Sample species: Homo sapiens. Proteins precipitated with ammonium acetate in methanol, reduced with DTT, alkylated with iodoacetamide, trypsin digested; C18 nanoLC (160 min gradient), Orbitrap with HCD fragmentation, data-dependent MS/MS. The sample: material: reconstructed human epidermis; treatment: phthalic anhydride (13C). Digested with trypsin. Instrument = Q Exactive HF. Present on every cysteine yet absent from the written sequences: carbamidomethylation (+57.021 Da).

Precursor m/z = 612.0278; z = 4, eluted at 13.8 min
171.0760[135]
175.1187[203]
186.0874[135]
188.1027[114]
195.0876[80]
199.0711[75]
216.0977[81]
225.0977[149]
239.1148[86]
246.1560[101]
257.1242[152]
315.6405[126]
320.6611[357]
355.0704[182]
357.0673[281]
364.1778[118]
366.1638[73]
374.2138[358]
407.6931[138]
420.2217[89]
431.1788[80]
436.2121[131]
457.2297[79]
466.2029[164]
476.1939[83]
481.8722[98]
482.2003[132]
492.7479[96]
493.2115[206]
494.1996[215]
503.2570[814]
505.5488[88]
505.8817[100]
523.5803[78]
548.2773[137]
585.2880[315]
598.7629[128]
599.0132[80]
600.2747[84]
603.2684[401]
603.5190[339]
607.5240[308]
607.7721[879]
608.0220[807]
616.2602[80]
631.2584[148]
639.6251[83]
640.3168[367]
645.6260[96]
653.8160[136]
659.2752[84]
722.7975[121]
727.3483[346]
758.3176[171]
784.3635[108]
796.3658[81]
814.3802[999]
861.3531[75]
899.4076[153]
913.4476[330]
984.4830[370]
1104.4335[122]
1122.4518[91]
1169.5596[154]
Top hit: QSGTHHTESSSHGQAVSSHEQAR
Certainty: almost certain
Modified residues: none | Calculated monoisotopic mass: 2444.0813 Da | Precursor mass error: +0.3 ppm | Bond coverage: 15 of 22 | Neutral mass: 2444.082 Da | Residues the ladder does not order: Q1-S2, G3-H5, T7-E8, G13-Q14
Labelled peaks: y1 175.12, y2 246.16, y3 374.21, y4 503.26, y5 640.32, y5^2+ 320.66, y6 727.35, y6^2+ 364.18, y7 814.38, y7^2+ 407.69, y8 913.45, y8^2+ 457.23, y9 984.48, y9^2+ 492.75, y11 1169.56, y11^2+ 585.29, y12^2+ 653.82, y12^3+ 436.21, y15^2+ 784.36, y17^2+ 899.41, y18^3+ 645.63, b2 216.10, y7-H2O 796.37, b2-NH3 199.07, b5-H2O 493.21, b5-NH3 494.20, b6-NH3 631.26, b6-H2O^2+ 315.64, b7-H2O^2+ 366.16, b8-NH3 861.35, b8-NH3^2+ 431.18, b11-NH3 1122.45, b14-NH3^2+ 722.80, b15-NH3^2+ 758.32, a2 188.10, p-H2O^4+ 607.52, p-NH3^4+ 607.77, int. GQ 186.09, int. HG 195.09, int. SH 225.10, int. TH 239.11, int. GQA 257.12, int. HEQA 466.20, int. SHEQ 482.20, p-NH3^4+ isotope 608.02